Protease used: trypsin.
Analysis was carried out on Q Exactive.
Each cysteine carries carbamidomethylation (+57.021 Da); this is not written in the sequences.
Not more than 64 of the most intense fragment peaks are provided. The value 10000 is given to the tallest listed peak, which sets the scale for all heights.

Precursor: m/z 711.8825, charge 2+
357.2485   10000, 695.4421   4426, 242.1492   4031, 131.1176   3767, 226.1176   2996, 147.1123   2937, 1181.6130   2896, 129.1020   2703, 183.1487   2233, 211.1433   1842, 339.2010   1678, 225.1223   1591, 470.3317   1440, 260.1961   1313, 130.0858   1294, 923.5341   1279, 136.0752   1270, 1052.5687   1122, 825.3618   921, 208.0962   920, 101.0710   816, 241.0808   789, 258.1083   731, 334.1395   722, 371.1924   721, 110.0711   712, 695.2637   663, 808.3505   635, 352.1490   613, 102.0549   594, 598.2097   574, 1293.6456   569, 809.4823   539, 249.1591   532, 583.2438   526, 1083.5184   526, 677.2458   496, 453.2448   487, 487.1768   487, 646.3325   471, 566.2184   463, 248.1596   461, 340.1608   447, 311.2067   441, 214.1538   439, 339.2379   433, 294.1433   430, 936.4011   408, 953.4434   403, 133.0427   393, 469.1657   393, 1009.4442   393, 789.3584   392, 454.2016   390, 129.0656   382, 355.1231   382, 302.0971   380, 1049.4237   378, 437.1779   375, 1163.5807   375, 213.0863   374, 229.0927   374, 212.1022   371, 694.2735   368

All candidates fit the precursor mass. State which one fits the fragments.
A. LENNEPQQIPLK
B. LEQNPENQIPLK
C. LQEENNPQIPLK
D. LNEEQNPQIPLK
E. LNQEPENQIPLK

Best fit: C
b and y ions with a match: 7 for A, 9 for B, 11 for C, 9 for D and 7 for E.

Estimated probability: 99%
Peaks accounted for: [(101.07, "immonium Q"), (102.05, "immonium E"), (129.10, "y1-H2O"), (130.09, "y1-NH3"), (147.11, "y1"), (183.15, "int(IP-CO)"), (211.14, "int(IP)"), (212.10, "int(NP)"), (214.15, "a2"), (225.12, "b2-NH3"), (226.12, "int(PQ)"), (229.09, "int(NN)"), (242.15, "b2"), (258.11, "int(QE)"), (260.20, "y2"), (339.20, "int(PQI)"), (339.24, "y3-H2O"), (340.16, "int(NPQ)"), (357.25, "y3"), (371.19, "b3"), (453.24, "int(NPQI)"), (454.20, "int(NNPQ)"), (470.33, "y4"), (487.18, "int(EENN)"), (646.33, "y11-H2O++"), (695.44, "y6"), (808.35, "b7-NH3"), (809.48, "y7"), (923.53, "y8"), (936.40, "b8-NH3"), (1052.57, "y9"), (1181.61, "y10")]